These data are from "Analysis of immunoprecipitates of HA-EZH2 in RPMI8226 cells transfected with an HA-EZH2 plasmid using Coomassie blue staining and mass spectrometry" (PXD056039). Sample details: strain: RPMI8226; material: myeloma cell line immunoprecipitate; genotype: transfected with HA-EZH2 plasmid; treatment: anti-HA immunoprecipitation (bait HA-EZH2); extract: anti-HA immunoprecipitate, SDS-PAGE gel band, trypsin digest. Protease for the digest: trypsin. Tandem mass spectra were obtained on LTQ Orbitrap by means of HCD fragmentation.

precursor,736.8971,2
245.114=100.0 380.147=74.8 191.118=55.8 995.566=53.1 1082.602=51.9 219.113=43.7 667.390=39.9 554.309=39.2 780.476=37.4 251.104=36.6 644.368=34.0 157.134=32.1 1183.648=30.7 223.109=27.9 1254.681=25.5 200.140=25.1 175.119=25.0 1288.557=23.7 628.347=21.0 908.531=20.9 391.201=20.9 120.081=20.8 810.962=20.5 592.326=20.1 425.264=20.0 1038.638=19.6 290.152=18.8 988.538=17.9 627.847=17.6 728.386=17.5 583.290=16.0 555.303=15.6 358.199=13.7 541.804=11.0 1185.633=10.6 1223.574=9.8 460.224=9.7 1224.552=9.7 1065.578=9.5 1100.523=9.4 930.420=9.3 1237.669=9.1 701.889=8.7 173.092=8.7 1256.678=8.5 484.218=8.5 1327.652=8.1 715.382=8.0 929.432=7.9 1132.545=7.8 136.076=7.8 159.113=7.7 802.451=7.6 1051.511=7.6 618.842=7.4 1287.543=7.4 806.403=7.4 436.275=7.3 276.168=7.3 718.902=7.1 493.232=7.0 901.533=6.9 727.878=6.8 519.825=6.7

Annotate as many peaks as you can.
imm. F	120.081
internal AT	173.092
y1	175.119
a2	191.118
b2	219.113
b3	290.152
b4	391.201
y3	425.264
b5-H2O	460.224
y9++	541.804
y4	554.309
y10++	592.326
y11-H2O++	618.842
y11++	627.847
y11++ isotope	628.347
y5	667.390
prec-NH3++	728.386
y6	780.476
b8	806.403
y7	908.531
y8	995.566
y9-NH3	1065.578
y9	1082.602
y10	1183.648
y11-NH3	1237.669
y11	1254.681

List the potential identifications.
* AFATSSQLIEHIR: confident

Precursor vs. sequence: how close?
The computed m/z is 736.8964; the error is therefore +0.9 ppm.

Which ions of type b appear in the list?
b2, b3, b4 and b8.